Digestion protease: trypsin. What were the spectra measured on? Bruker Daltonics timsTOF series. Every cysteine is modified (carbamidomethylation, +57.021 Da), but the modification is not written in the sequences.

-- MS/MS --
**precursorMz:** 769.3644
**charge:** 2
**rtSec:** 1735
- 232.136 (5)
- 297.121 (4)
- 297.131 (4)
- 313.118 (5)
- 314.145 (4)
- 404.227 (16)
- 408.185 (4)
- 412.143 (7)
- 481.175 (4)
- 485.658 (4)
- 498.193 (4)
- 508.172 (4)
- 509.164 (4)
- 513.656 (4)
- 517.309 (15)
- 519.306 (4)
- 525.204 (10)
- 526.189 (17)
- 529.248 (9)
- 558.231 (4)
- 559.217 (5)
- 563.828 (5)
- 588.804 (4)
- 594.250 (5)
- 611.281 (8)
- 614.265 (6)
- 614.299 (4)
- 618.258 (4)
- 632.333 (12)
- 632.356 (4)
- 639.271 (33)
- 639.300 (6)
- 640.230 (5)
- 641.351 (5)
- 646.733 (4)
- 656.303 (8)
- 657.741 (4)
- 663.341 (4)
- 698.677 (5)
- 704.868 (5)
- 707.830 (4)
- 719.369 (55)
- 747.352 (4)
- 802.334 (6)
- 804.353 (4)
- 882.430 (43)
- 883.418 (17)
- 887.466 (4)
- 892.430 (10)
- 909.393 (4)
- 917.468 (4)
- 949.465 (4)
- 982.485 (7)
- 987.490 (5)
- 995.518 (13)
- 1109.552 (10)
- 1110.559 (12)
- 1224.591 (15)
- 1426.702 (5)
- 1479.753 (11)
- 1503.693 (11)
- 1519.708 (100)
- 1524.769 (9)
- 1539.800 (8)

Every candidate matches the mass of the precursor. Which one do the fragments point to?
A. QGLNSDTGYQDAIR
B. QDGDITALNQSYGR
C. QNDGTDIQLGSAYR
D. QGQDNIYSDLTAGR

D
The b and y ion matches total 0 for A, 1 for B, 0 for C and 11 for D.

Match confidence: 0.99
Ions assigned:
* 232.136 = y2 +GR
* 404.227 = y4 +TA
* 517.309 = y5 +L
* 632.333 = y6 +D
* 719.369 = y7 +S
* 882.430 = y8 +Y
* 995.518 = y9 +I
* 1109.552 = y10 +N
* 1224.591 = y11 +D
* 314.145 = b3 +QGQ
* 656.303 = b6 +DNI
* 297.121 = b3-NH3
* 412.143 = b4-NH3
* 525.204 = b5-H2O
* 526.189 = b5-NH3
* 639.271 = b6-NH3
* 802.334 = b7-NH3
* 1110.559 = y10 M+1